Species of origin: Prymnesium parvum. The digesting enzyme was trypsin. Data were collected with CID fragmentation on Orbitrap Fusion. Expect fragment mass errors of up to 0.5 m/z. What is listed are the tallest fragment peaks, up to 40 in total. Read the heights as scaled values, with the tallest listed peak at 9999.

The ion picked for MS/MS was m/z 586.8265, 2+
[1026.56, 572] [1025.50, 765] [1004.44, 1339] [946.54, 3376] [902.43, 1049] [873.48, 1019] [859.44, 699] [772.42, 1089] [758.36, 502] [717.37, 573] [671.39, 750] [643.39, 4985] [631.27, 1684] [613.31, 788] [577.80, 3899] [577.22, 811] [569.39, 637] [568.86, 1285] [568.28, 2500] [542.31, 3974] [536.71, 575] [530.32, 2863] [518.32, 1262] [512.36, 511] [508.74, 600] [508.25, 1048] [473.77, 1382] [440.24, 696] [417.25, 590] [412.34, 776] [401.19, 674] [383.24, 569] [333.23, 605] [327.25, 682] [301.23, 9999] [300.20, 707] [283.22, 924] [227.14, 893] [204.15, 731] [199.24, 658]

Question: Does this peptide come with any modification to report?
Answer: The answer is no.

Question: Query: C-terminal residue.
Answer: Lysine (K)

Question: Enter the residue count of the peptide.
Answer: Number of residues: 11.

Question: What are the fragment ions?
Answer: y4+ 417.25 | y6+ 643.39 | y7+ 758.36 | y8+ 859.44 | y9+ 946.54 | y9++ 473.77 | b2+ 227.14 | b5+ 530.32 | b5-H2O+ 512.36 | a2+ 199.24 | prec-H2O++ 577.80

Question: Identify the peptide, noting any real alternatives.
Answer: LLSTDPEAAKK - 99%

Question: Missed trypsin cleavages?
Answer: Missed cleavage count: 1; located after K10.

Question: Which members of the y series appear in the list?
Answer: y4, y6, y7, y8 and y9.

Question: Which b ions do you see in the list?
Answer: b2 and b5.